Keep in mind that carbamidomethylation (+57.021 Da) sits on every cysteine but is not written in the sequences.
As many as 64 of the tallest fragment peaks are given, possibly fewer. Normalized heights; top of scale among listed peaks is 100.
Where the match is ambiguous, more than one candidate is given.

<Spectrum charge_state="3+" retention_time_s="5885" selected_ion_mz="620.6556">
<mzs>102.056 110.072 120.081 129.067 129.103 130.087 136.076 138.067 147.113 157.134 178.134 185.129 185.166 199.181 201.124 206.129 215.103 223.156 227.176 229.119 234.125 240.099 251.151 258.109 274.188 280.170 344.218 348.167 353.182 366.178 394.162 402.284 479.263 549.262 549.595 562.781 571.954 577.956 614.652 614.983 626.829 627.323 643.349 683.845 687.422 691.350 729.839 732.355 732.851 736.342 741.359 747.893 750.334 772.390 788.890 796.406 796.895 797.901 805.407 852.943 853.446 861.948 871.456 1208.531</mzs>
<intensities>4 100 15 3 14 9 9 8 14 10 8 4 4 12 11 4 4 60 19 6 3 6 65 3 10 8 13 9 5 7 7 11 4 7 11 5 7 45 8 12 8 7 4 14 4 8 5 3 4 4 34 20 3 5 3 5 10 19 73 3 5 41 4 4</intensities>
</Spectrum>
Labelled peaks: y1 +K 147.113 | y3 +VR 402.284 | y5 +RE 687.422 | y5++ 344.218 | y10++ 626.829 | y11++ +E 691.350 | y12++ +I 747.893 | y13++ +D 805.407 | y14++ +L 861.948 | b2 +HL 251.151 | b3 +D 366.178 | b4 +I 479.263 | b12++ 729.839 | y1-H2O 129.103 | y1-NH3 130.087 | y13-H2O++ 796.406 | y13-NH3++ 796.895 | y14-H2O++ 852.943 | b3-H2O 348.167 | a2 223.156 | parent-H2O+++ 614.652 | parent-NH3+++ 614.983 | int LD-CO 201.124 | int LD 229.119 | immonium E 102.056 | immonium H 110.072 | immonium F 120.081 | y14-H2O++ iso1 853.446
Proposed sequence: HLDIEAFTMDREVRK
Reliability: 0.99
Alternatives: -
Mods: none
Calculated mass: 1858.9360 Da
Mass error: +4.8 ppm
Share of listed intensity explained: 64%
Backbone bonds with an ion: 8 of 14
Protein match: Argininosuccinate synthase (ASS1, P00966)
Taxon: Homo sapiens
Neutral mass: 1858.945 Da

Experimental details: The sample was obtained from Homo sapiens. Experimental condition: method: Q Exactive, LC-MS/MS. Precursors were fragmented using HCD.